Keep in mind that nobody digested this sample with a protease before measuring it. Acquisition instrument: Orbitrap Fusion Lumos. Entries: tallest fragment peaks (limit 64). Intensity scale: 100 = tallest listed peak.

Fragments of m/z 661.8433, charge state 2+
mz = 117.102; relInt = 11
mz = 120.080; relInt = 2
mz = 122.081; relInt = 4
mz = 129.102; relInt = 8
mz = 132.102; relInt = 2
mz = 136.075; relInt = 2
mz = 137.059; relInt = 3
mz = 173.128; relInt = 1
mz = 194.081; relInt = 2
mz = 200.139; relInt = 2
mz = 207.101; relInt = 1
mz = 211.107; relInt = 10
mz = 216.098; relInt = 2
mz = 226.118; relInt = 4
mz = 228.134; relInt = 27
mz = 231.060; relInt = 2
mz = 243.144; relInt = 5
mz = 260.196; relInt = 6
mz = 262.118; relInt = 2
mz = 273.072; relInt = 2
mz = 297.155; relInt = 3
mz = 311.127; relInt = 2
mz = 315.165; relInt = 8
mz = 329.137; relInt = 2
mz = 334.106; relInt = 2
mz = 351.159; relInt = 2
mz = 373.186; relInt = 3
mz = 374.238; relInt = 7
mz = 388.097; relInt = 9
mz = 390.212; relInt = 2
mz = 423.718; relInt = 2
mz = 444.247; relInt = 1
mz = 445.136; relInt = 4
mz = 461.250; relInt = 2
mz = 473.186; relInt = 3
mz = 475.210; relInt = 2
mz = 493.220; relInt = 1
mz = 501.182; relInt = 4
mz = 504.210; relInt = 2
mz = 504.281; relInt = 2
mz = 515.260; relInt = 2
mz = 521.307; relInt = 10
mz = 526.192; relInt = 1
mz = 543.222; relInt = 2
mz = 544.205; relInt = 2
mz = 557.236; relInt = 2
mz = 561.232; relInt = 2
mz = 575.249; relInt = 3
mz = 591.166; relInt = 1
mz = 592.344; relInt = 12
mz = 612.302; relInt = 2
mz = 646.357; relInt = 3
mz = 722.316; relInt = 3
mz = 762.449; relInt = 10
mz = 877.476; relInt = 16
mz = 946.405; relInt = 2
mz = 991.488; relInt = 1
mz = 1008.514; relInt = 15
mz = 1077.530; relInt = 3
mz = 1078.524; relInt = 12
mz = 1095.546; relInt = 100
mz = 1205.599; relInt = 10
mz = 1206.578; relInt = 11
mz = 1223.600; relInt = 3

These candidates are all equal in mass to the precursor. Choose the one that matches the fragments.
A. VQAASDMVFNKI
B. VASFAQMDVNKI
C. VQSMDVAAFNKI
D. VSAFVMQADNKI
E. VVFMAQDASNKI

It's C: VQSMDVAAFNKI.

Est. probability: 99%
Ion assignments:
imm(F) 120.080
y1 132.102
a2 200.139
b2-NH3 211.107
QS internal 216.098
b2 228.134
NK internal 243.144
y2 260.196
FN internal 262.118
b3-H2O 297.155
b3 315.165
SMD internal 334.106
y3 374.238
FNK internal 390.212
AFNK internal 461.250
y4-NH3 504.281
y4 521.307
b5-H2O 543.222
b5-NH3 544.205
b5 561.232
y5 592.344
y11^2 612.302
y6-NH3 646.357
y7 762.449
y8 877.476
y9-NH3 991.488
y9 1008.514
y10-H2O 1077.530
y10-NH3 1078.524
y10 1095.546
y11-H2O 1205.599
y11-NH3 1206.578
y11 1223.600